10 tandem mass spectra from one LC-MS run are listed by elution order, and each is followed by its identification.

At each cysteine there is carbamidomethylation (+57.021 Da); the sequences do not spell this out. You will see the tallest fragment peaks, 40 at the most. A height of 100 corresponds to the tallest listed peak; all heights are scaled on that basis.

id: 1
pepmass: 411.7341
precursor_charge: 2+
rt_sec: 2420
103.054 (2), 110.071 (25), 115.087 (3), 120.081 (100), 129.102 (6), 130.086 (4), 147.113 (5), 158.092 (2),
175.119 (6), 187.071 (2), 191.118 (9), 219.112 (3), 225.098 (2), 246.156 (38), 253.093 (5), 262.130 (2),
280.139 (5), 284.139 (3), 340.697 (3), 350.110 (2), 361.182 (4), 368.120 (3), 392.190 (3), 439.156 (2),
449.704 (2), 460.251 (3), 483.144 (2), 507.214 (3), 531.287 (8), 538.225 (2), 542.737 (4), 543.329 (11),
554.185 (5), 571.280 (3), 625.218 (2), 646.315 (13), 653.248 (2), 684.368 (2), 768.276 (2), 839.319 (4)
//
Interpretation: AAHPWLK
Reliability: very high
Also possible: none close
What each peak is: 110.071 immonium H, 115.087 a2, 129.102 y1-H2O, 130.086 y1-NH3, 147.113 y1, 262.130 b3-H2O, 280.139 b3, 340.697 y5^2+, 543.329 y4
Probable co-eluting peptide: FADDHDAVDAR [z=3] - 175.119 y1, 219.112 b2, 246.156 y2, 361.182 y3, 460.251 y4, 531.287 y5, 646.315 y6

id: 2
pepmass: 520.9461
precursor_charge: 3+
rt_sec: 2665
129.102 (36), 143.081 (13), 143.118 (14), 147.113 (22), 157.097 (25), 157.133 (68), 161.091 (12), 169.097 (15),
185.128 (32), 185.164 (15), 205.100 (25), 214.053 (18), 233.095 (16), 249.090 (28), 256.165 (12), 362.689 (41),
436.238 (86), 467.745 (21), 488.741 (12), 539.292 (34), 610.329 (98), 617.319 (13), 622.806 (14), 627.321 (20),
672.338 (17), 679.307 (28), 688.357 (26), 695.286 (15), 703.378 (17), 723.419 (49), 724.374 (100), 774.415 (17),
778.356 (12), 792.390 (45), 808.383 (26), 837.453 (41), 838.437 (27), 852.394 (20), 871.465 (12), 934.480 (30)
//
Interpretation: RLGPDALNPGSQAHK
Reliability: high
Also possible: none close
What each peak is: 129.102 y1-H2O, 147.113 y1, 362.689 y7^2+, 467.745 y9-NH3^2+, 539.292 b5, 610.329 b6, 627.321 y6, 723.419 b7, 724.374 y7, 837.453 b8, 934.480 y9-NH3

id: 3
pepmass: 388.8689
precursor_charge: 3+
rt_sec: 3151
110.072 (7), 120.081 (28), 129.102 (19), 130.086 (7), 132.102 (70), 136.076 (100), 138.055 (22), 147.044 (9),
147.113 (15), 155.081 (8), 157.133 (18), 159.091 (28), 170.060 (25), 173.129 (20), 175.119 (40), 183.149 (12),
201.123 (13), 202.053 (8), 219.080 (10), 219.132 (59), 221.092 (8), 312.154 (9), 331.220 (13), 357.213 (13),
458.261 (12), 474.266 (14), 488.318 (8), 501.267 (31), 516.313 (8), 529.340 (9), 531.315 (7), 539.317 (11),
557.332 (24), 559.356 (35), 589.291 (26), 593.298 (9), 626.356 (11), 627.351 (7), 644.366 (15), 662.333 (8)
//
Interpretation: YGAIWGADRR
Reliability: high
Also possible: none close
What each peak is: 136.076 immonium Y, 159.091 immonium W, 175.119 y1, 221.092 b2, 331.220 y2, 501.267 y9^2+

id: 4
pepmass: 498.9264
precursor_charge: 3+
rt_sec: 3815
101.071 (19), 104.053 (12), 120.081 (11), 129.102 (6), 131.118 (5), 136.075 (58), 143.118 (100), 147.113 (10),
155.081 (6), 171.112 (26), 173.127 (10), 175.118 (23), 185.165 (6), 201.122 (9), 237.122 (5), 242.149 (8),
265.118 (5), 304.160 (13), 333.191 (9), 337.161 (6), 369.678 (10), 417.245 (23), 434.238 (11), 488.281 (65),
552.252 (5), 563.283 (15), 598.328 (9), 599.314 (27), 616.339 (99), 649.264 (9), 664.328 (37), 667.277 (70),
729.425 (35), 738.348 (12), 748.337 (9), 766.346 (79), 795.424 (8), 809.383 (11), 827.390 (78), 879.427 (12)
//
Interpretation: AGAHTNDVIQALER
Reliability: very high
Also possible: none close
What each peak is: 101.071 a2, 175.118 y1, 242.149 internal-IQ, 304.160 y2, 337.161 b4, 417.245 y3, 488.281 y4, 552.252 b6, 598.328 y5-H2O, 599.314 y5-NH3, 616.339 y5, 649.264 b7-H2O, 667.277 b7, 729.425 y6, 738.348 a8, 748.337 b8-H2O, 766.346 b8, 879.427 b9

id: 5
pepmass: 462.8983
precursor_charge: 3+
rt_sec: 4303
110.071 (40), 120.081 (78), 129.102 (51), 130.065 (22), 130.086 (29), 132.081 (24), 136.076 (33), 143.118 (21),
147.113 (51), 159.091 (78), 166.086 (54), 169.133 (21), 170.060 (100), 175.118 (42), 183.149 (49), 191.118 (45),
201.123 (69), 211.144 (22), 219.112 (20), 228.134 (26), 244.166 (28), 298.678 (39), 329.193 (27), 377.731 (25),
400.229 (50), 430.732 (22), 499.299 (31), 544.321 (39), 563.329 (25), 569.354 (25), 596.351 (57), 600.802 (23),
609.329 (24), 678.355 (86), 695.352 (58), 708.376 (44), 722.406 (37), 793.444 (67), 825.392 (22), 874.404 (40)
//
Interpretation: WGGLVADHDAFAK
Reliability: high
Also possible: none close
What each peak is: 110.071 immonium H, 120.081 immonium F, 129.102 y1-H2O, 130.086 y1-NH3, 147.113 y1, 159.091 immonium W, 201.123 y2-NH3, 228.134 internal-GGL, 600.802 y12^2+, 874.404 y8

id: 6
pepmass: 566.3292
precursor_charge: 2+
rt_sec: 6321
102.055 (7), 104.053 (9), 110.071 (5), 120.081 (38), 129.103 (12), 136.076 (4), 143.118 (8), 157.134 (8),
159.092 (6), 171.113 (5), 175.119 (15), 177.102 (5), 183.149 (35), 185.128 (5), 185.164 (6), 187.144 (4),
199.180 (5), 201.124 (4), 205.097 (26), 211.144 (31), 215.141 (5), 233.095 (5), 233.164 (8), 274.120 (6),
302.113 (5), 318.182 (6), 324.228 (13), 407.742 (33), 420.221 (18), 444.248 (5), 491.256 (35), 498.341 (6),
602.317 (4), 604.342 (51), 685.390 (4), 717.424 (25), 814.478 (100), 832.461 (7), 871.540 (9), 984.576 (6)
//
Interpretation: FGLPLLAGTSR
Reliability: very high
Also possible: none close
What each peak is: 120.081 immonium F, 143.118 internal-GL-CO, 157.134 internal-LA-CO, 171.113 internal-GL, 175.119 y1, 177.102 a2, 183.149 internal-LP-CO, 185.128 internal-LA, 205.097 b2, 211.144 internal-LP, 318.182 b3, 324.228 internal-LPL, 407.742 y8^2+, 420.221 y4, 491.256 y5, 604.342 y6, 717.424 y7, 814.478 y8, 984.576 y10

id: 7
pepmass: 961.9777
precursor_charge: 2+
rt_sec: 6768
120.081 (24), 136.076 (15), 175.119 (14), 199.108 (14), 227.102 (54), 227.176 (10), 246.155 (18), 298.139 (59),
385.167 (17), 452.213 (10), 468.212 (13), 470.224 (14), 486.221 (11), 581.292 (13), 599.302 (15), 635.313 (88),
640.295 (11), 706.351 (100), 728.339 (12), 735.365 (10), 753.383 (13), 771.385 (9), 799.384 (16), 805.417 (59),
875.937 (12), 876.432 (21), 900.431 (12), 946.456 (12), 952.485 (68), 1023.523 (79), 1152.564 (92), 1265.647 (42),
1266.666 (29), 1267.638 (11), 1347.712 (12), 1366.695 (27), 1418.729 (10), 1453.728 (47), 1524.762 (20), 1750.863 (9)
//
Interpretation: ATPEASTLEAFVAPYEAR
Reliability: very high
Also possible: none close
What each peak is: 120.081 immonium F, 136.076 immonium Y, 175.119 y1, 199.108 internal-TP, 227.102 internal-PE, 246.155 y2, 298.139 internal-PEA, 385.167 internal-PEAS, 452.213 b5-H2O, 470.224 b5, 486.221 internal-PEAST, 599.302 internal-PEASTL, 635.313 y5, 640.295 b7-H2O, 706.351 y6, 753.383 b8-H2O, 771.385 b8, 805.417 y7, 875.937 y16^2+, 876.432 y16^2+ 13C, 900.431 b9, 952.485 y8, 1023.523 y9, 1152.564 y10, 1265.647 y11, 1366.695 y12, 1453.728 y13, 1524.762 y14, 1750.863 y16

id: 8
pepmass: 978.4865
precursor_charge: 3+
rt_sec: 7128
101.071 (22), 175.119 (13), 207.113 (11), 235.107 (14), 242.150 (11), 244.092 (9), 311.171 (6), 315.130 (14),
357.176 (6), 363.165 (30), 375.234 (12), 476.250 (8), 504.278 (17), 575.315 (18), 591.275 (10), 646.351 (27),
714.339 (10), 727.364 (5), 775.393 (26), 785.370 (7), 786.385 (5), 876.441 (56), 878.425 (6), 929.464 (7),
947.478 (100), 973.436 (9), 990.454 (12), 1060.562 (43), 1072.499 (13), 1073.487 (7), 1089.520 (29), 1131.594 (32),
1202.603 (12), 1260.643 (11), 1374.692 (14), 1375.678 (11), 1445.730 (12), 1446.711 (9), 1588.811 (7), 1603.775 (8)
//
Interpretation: AYQLDGNDLVIQSAANEAIATEAAETVR
Reliability: very high
Also possible: none close
What each peak is: 101.071 immonium Q, 175.119 y1, 207.113 a2, 235.107 b2, 242.150 internal-QL, 244.092 internal-NE, 315.130 internal-ANE, 357.176 internal-QLD, 363.165 b3, 375.234 y3, 476.250 b4, 504.278 y4, 575.315 y5, 591.275 b5, 646.351 y6, 775.393 y7, 876.441 y8, 929.464 y9-H2O, 947.478 y9, 990.454 b9, 1060.562 y10, 1072.499 b10-NH3, 1089.520 b10, 1131.594 y11, 1202.603 b11, 1260.643 y12, 1374.692 y13, 1445.730 y14, 1603.775 y16

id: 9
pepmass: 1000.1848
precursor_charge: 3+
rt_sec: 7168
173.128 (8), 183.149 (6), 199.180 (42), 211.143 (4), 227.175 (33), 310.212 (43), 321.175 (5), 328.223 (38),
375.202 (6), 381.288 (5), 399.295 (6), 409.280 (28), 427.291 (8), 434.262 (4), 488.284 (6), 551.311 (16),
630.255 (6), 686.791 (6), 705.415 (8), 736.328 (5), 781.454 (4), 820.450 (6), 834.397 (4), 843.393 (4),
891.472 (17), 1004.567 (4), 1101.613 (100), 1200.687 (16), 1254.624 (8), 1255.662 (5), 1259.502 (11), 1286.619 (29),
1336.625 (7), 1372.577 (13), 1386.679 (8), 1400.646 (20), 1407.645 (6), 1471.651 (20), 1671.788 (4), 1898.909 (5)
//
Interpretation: IITVPTFVM(+15.99)HGDDDQIVPIADSALLSSK
Reliability: high
Also possible: none close
What each peak is: 183.149 internal-PI-CO, 199.180 a2, 211.143 internal-PI, 227.175 b2, 310.212 b3-H2O, 321.175 y3, 328.223 b3, 399.295 a4, 409.280 b4-H2O, 427.291 b4, 434.262 y4, 551.311 y11^2+, 705.415 y7, 820.450 y8, 834.397 b15-H2O^2+, 843.393 b15^2+, 891.472 y9, 1004.567 y10, 1101.613 y11, 1200.687 y12, 1254.624 y24-CH4SO^2+, 1286.619 y24^2+, 1386.679 y26^2+

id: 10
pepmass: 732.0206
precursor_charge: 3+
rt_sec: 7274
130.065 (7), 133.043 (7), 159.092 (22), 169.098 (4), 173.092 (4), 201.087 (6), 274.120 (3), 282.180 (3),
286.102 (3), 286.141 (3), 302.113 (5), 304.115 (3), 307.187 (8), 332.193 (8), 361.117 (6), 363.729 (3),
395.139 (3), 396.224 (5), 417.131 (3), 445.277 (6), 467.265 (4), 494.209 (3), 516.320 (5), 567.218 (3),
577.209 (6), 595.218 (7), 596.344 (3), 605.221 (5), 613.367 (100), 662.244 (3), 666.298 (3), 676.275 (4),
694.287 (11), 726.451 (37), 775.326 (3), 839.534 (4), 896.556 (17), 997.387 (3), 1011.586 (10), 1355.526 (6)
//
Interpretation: AECSFVSTDWDGIIPALNAK
Reliability: very high
Also possible: none close
What each peak is: 133.043 immonium C(cam), 159.092 immonium W, 169.098 internal-PA, 173.092 a2, 201.087 b2, 274.120 internal-DW-CO, 282.180 internal-IPA, 286.102 internal-STD-H2O, 286.141 internal-DGI, 302.113 internal-DW, 304.115 internal-STD, 307.187 y6^2+, 332.193 y3, 361.117 b3, 363.729 y7^2+, 395.139 internal-CSF, 396.224 internal-PALN, 445.277 y4, 494.209 internal-CSFV, 577.209 b5-H2O, 595.218 b5, 596.344 y6-NH3, 613.367 y6, 676.275 b6-H2O, 694.287 b6, 726.451 y7, 839.534 y8, 896.556 y9, 997.387 b9, 1011.586 y10, 1355.526 b12

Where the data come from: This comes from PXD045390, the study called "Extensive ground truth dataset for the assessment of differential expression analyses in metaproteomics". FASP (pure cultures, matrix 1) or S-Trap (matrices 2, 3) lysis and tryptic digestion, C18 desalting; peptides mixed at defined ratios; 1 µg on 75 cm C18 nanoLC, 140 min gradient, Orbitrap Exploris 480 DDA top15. Digestion enzyme: trypsin. Tandem mass spectra were obtained on Orbitrap Exploris 480 by means of HCD fragmentation.